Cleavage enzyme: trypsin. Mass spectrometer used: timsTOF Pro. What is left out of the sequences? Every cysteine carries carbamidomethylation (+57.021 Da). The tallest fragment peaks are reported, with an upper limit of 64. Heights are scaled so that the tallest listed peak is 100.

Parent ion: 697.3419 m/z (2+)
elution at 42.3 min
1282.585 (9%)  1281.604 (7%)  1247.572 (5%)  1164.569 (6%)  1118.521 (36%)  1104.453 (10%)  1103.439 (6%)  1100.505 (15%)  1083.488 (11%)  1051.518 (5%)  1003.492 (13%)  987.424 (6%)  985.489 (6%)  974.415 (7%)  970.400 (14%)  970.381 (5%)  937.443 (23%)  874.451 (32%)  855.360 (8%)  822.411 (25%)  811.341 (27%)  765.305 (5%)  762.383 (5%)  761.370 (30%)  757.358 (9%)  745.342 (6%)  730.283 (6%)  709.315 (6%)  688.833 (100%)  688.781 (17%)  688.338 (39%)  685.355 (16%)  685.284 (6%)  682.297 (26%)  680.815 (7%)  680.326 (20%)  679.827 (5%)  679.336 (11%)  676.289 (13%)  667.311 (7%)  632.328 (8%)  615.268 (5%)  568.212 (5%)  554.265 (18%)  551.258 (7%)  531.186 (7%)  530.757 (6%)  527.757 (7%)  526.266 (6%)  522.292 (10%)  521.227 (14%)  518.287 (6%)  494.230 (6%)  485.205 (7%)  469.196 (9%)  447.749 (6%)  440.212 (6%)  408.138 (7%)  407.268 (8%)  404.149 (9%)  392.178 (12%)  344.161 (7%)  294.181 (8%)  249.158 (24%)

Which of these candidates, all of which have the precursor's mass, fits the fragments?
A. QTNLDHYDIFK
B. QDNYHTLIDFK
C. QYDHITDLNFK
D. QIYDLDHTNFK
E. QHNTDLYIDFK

A: QTNLDHYDIFK.

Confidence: very strong, 99%
Annotated peaks: 294.18 = y2, 407.27 = y3, 522.29 = y4, 685.36 = y5, 822.41 = y6, 937.44 = y7, 1164.57 = y9, 344.16 = b3, 987.42 = b8, 1100.51 = b9, 1247.57 = b10, 440.21 = b4-NH3, 554.27 = b5-H2O, 855.36 = b7-NH3, 970.38 = b8-NH3, 485.21 = b8-H2O++, 1083.49 = b9-NH3, 688.34 = precursor-H2O++, 688.83 = precursor-NH3++, 531.19 = int. DHYD